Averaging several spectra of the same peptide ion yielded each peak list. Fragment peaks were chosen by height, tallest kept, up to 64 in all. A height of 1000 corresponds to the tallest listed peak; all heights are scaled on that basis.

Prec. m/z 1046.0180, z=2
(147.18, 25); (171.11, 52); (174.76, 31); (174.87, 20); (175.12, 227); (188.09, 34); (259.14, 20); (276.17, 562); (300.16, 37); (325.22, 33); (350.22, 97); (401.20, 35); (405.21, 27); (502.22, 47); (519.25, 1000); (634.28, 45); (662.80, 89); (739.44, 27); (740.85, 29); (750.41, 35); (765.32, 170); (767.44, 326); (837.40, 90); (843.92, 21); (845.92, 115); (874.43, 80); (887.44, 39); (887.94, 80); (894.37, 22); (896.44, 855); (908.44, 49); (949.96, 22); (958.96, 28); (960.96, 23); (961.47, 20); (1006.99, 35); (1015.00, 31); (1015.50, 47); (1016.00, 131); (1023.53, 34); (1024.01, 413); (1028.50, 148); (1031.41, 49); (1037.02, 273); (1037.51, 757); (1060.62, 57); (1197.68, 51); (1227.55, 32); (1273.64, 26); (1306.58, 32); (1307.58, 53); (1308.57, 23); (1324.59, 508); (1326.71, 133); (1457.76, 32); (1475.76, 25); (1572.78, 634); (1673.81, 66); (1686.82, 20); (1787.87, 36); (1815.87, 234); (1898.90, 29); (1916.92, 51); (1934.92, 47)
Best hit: GLETPLRPPVHEMDNETR
Est. probability: 99%
Modified residues: none
Formula: C88H143N27O30S
Calculated monoisotopic mass: 2090.0215 Da
Cleavages seen: 14 of 17
Order taken from the database: G1-L2, P5-L6, P9-V10
Fragment annotation:
175.12: y1
276.17: y2
405.21: y3
519.25: y4
634.28: y5
765.32: y6
894.37: y7
1031.41: y8
1227.55: y10
1324.59: y11
662.80: y11^2+
740.85: y12^2+
845.92: y14^2+
896.44: y15^2+
960.96: y16^2+
171.11: b2
300.16: b3
401.20: b4
767.44: b7
1060.62: b10
1197.68: b11
1326.71: b12
1457.76: b13
1572.78: b14
1686.82: b15
843.92: b15^2+
1815.87: b16
908.44: b16^2+
1916.92: b17
958.96: b17^2+
259.14: y2-17
502.22: y4-17
1306.58: y11-18
1673.81: y14-17
837.40: y14-17^2+
887.44: y15-18^2+
887.94: y15-17^2+
750.41: b7-17
1898.90: b17-18
949.96: b17-18^2+
739.44: a7
1787.87: a16
1037.02: prec-18^2+
1037.51: prec-17^2+
961.47: y16^2+ isotope

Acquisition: Sample source (organism): Escherichia coli. Fragmentation technique: HCD.